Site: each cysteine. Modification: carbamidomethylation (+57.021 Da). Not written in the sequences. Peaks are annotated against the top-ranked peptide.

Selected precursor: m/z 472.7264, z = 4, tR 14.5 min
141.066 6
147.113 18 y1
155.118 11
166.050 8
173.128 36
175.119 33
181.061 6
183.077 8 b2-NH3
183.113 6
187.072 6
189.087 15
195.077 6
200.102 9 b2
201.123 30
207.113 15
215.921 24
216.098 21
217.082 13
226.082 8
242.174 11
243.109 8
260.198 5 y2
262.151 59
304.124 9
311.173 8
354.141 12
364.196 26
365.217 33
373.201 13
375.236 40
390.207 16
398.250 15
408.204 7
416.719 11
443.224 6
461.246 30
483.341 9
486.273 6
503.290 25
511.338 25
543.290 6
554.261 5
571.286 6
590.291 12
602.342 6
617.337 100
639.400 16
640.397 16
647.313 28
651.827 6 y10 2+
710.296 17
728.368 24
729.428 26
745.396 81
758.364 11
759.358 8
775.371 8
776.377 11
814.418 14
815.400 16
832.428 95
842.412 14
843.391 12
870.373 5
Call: AQEEQAQREHEEYLK
Estimated probability: 90%
Molecular formula: C79H122N24O30
Monoisotopic mass: 1886.8759 Da
Precursor error: +0.3 ppm
Intensity explained: 4%
Protein match: DDRGK domain-containing protein 1 (DDRGK1, Q1LZB0)
Observed mass: 1886.876 Da
Stretches of unproven order: A1-Q2, E3-Q5, A6-Y13
Further peaks fit a co-eluting peptide: LSQNQISR/2 at m/z 473.26, with y1 175.119, b2 201.123, y2 262.151, y3 375.236, b4 443.224, y4 503.290, b5 571.286, y5 617.337, y6 745.396, y7 832.428

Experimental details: The sample is from Bos taurus. Experimental condition: material: anterior pituitary; time: 21 weeks of age. The proteins underwent trypsin digestion. The measurements used Q Exactive HF as the mass spectrometer and HCD for fragmentation.